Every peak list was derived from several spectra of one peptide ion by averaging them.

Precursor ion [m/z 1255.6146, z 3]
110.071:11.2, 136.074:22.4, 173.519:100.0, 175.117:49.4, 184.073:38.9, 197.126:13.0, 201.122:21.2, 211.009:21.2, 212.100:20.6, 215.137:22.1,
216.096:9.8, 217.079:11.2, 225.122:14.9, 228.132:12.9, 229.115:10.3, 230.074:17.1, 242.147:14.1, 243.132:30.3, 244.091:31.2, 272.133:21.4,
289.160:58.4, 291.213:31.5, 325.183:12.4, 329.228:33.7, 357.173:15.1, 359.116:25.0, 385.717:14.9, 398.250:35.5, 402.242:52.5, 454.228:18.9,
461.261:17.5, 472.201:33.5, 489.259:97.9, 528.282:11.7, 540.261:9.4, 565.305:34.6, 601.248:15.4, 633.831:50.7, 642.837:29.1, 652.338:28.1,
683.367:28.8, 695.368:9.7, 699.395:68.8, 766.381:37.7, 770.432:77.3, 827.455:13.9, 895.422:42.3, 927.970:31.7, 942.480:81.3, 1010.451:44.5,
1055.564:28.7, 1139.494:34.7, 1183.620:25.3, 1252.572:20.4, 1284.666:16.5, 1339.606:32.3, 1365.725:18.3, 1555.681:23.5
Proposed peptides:
  [iTRAQ4plex]-AIC[Carbamidomethyl]PLAGDLQTVLDNELEISESLEDENSYINR [0.99]
Elemental formula: C157[13C]3H258N41[15N]O60S
Share of listed intensity explained: 72%
Protein match: MATH and LRR domain-containing protein PFE0570w (PFE0570w, Q8I3Z1)
Protein positions: 7485-7516
Stretches of unproven order: A1-I2, P4-L5, V12-I19, S20-E21
Marked peaks: 136.07 -> imm Y, 175.12 -> y1, 201.12 -> internal-TV, 215.14 -> internal-EL-CO, 216.10 -> internal-NE-CO, 217.08 -> internal-SE, 225.12 -> internal-EL-H2O, 228.13 -> internal-IN, 229.12 -> internal-DL, 230.07 -> internal-DN, 242.15 -> internal-LQ, 243.13 -> internal-EL, 244.09 -> internal-NE, 272.13 -> y2-NH3, 289.16 -> y2, 329.23 -> b2, 357.17 -> internal-DLQ, 359.12 -> internal-DNE, 402.24 -> y3, 454.23 -> internal-PLAGD, 461.26 -> a3, 472.20 -> internal-LDNE, 489.26 -> b3, 565.31 -> y4, 652.34 -> y5, 699.40 -> b5, 766.38 -> y6, 770.43 -> b6, 827.46 -> b7, 895.42 -> y7, 942.48 -> b8, 1010.45 -> y8, 1055.56 -> b9, 1139.49 -> y9, 1183.62 -> b10, 1252.57 -> y10, 1284.67 -> b11, 1339.61 -> y11, 1365.73 -> b12-H2O, 1555.68 -> y13

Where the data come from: The analysed material came from Plasmodium falciparum. Fragmentation technique: HCD.